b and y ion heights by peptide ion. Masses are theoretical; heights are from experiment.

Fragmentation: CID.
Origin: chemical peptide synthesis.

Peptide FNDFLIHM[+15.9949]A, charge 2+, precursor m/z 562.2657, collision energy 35
(237.090 3) = y2
(244.120 2) = y4^2
(262.119 16) = b2
(300.662 2) = y5^2
(374.149 59) = y3
(377.146 20) = b3
(431.710 11) = y7^2
(444.224 6) = b7^2
(487.233 43) = y4
(488.731 16) = y8^2
(517.742 22) = b8^2
(524.214 28) = b4
(600.317 34) = y5
(637.298 14) = b5
(747.386 23) = y6
(750.382 100) = b6
(862.413 48) = y7
(887.441 7) = b7
(976.456 6) = y8

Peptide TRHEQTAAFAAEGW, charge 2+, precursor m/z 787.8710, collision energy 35
(258.156 4) = b2
(262.119 7) = y2
(391.161 6) = y3
(395.215 2) = b3
(412.704 7) = b7^2
(448.223 13) = b8^2
(462.198 11) = y4
(521.757 24) = b9^2
(524.258 5) = b4
(533.235 13) = y5
(557.275 45) = b10^2
(592.794 37) = b11^2
(652.316 13) = b5
(657.315 100) = b12^2
(659.297 4) = y12^2
(680.304 26) = y6
(685.826 62) = b13^2
(737.347 3) = y13^2
(751.341 15) = y7
(753.364 12) = b6
(822.378 4) = y8
(824.401 22) = b7
(895.438 38) = b8
(923.426 6) = y9
(1042.506 52) = b9
(1051.484 3) = y10
(1113.544 42) = b10
(1180.527 1) = y11
(1184.581 28) = b11
(1313.623 5) = b12
(1317.586 4) = y12
(1370.645 3) = b13

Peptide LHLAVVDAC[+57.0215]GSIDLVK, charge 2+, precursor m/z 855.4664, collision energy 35
(246.181 2) = y2
(251.150 13) = b2
(359.265 8) = y3
(364.234 22) = b3
(435.271 14) = b4
(474.292 11) = y4
(481.752 2) = y9^2
(518.766 3) = b10^2
(534.340 41) = b5
(539.266 10) = y10^2
(562.282 3) = b11^2
(587.376 10) = y5
(588.800 10) = y11^2
(618.824 5) = b12^2
(633.408 51) = b6
(638.334 3) = y12^2
(673.853 11) = y13^2
(674.408 13) = y6
(676.337 11) = b13^2
(730.395 13) = y14^2
(731.430 24) = y7
(732.879 19) = b14^2
(748.435 33) = b7
(782.414 14) = b15^2
(798.924 19) = y15^2
(819.472 49) = b8
(891.460 22) = y8
(962.498 43) = y9
(979.503 17) = b9
(1036.524 11) = b10
(1077.525 81) = y10
(1123.556 11) = b11
(1176.593 100) = y11
(1236.641 6) = b12
(1275.661 35) = y12
(1346.698 51) = y13
(1351.667 13) = b13
(1459.782 38) = y14
(1464.752 8) = b14
(1563.820 13) = b15

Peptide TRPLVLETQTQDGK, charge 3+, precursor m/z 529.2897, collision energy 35
(204.134 11) = y2
(258.156 5) = b2
(284.184 5) = b5^2
(319.161 16) = y3
(338.667 5) = y6^2
(340.726 25) = b6^2
(389.190 20) = y7^2
(405.248 50) = b7^2
(447.220 32) = y4
(453.712 9) = y8^2
(455.771 52) = b8^2
(468.293 9) = b4
(510.254 30) = y9^2
(519.801 100) = b9^2
(548.267 52) = y5
(559.788 2) = y10^2
(567.361 32) = b5
(570.325 36) = b10^2
(634.354 27) = b11^2
(676.326 23) = y6
(680.445 23) = b6
(691.867 23) = b12^2
(720.378 7) = b13^2
(777.374 23) = y7
(809.488 20) = b7
(906.416 7) = y8
(910.536 5) = b8

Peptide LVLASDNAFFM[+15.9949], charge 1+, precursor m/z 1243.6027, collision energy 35
(397.281 1) = b4
(460.190 5) = y3
(484.313 4) = b5
(531.227 5) = y4
(599.340 5) = b6
(645.270 12) = y5
(713.383 12) = b7
(760.297 9) = y6
(784.420 48) = b8
(847.329 29) = y7
(918.366 35) = y8
(931.488 84) = b9
(1031.450 51) = y9
(1078.557 100) = b10
(1130.519 5) = y10

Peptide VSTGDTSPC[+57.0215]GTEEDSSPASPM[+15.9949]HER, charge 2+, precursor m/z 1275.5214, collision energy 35
(441.220 3) = y3
(685.309 31) = y5
(772.341 22) = y6
(823.342 3) = y15^2
(843.378 3) = y7
(940.431 66) = y8
(951.883 47) = y17^2
(995.399 16) = y18^2
(1027.463 22) = y9
(1045.923 94) = y19^2
(1063.436 3) = b11
(1103.437 6) = y20^2
(1114.495 100) = y10
(1131.947 6) = y21^2
(1182.471 22) = y22^2
(1192.479 6) = b12
(1225.987 28) = y23^2
(1229.521 22) = y11
(1321.521 6) = b13
(1358.564 16) = y12
(1436.548 41) = b14
(1487.607 12) = y13
(1588.654 6) = y14
(1610.612 9) = b16
(1645.676 12) = y15
(1778.702 6) = b18
(1865.734 6) = b19
(1902.759 19) = y17

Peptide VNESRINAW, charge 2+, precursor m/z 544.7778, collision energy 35
(205.097 47) = y1
(214.119 14) = b2
(276.134 26) = y2
(343.161 11) = b3
(390.177 9) = y3
(407.214 2) = b7^2
(430.193 4) = b4
(438.222 2) = y7^2
(442.733 21) = b8^2
(495.244 12) = y8^2
(503.261 11) = y4
(586.294 15) = b5
(659.362 7) = y5
(699.378 29) = b6
(746.394 24) = y6
(813.421 35) = b7
(875.437 38) = y7
(884.458 100) = b8
(989.480 7) = y8

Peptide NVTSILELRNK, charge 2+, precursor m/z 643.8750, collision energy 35
(214.119 14) = b2
(261.156 6) = y2
(315.166 6) = b3
(386.737 1) = y6^2
(402.198 6) = b4
(417.257 15) = y3
(443.279 3) = y7^2
(486.795 11) = y8^2
(513.801 8) = b9^2
(515.282 5) = b5
(530.341 40) = y4
(537.319 100) = y9^2
(570.822 1) = b10^2
(586.854 13) = y10^2
(628.366 6) = b6
(659.383 39) = y5
(757.409 7) = b7
(772.468 81) = y6
(870.493 2) = b8
(885.552 24) = y7
(972.584 37) = y8
(1026.594 18) = b9
(1073.631 58) = y9
(1140.637 6) = b10

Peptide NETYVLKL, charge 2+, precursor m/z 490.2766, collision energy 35
(244.093 15) = b2
(260.197 10) = y2
(318.210 2) = y5^2
(345.140 5) = b3
(373.281 6) = y3
(424.729 12) = b7^2
(433.255 3) = y7^2
(472.349 100) = y4
(508.204 3) = b4
(607.272 6) = b5
(635.413 13) = y5
(720.356 15) = b6
(736.460 37) = y6
(848.451 8) = b7

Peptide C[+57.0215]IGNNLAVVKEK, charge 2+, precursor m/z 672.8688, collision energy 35
(274.122 14) = b2
(276.155 13) = y2
(331.143 16) = b3
(393.758 2) = y7^2
(404.250 30) = y3
(445.186 4) = b4
(450.779 2) = y8^2
(503.319 49) = y4
(507.801 2) = y9^2
(535.295 3) = b10^2
(536.311 27) = y10^2
(559.229 8) = b5
(592.854 11) = y11^2
(599.816 13) = b11^2
(602.387 22) = y5
(743.350 6) = b7
(786.508 20) = y7
(842.419 11) = b8
(900.551 18) = y8
(941.487 14) = b9
(1014.594 16) = y9
(1069.582 5) = b10
(1071.616 100) = y10
(1198.625 13) = b11

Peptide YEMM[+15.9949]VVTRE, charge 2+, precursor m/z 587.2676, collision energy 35
(293.113 40) = b2
(304.162 20) = y2
(375.694 2) = y6^2
(405.209 52) = y3
(424.154 10) = b3
(441.215 60) = y7^2
(504.278 92) = y4
(505.736 28) = y8^2
(513.741 100) = b8^2
(571.189 26) = b4
(603.346 50) = y5
(670.258 28) = b5
(750.381 48) = y6
(769.326 32) = b6
(870.374 10) = b7
(881.422 92) = y7
(1010.465 6) = y8
(1026.475 18) = b8

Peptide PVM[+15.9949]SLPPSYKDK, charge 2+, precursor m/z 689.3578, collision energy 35
(262.140 2) = y2
(344.164 13) = b3
(390.235 2) = y3
(417.721 2) = y7^2
(431.196 6) = b4
(544.280 16) = b5
(553.298 1) = y4
(558.792 3) = b10^2
(591.297 9) = y10^2
(616.305 5) = b11^2
(640.330 2) = y5
(641.333 6) = b6
(737.383 4) = y6
(825.417 1) = b8
(834.436 100) = y7
(947.520 5) = y8
(988.481 2) = b9
(1034.552 10) = y9
(1116.576 1) = b10
(1181.587 5) = y10
(1231.603 4) = b11

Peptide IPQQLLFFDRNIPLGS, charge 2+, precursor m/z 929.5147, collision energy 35
(339.203 3) = b3
(373.208 41) = y4
(467.261 14) = b4
(486.292 3) = y5
(580.345 26) = b5
(583.304 2) = y10^2
(600.335 2) = y6
(629.851 2) = b10^2
(639.846 2) = y11^2
(686.872 12) = b11^2
(693.429 18) = b6
(696.388 4) = y12^2
(743.414 20) = b12^2
(756.436 25) = y7
(760.417 2) = y13^2
(791.941 16) = b13^2
(824.446 62) = y14^2
(840.498 23) = b7
(848.483 35) = b14^2
(871.463 83) = y8
(872.973 50) = y15^2
(876.993 22) = b15^2
(987.566 23) = b8
(1018.532 60) = y9
(1102.593 15) = b9
(1165.600 67) = y10
(1258.694 15) = b10
(1278.684 44) = y11
(1372.737 14) = b11
(1391.768 15) = y12
(1485.821 100) = b12
(1519.827 7) = y13
(1647.885 6) = y14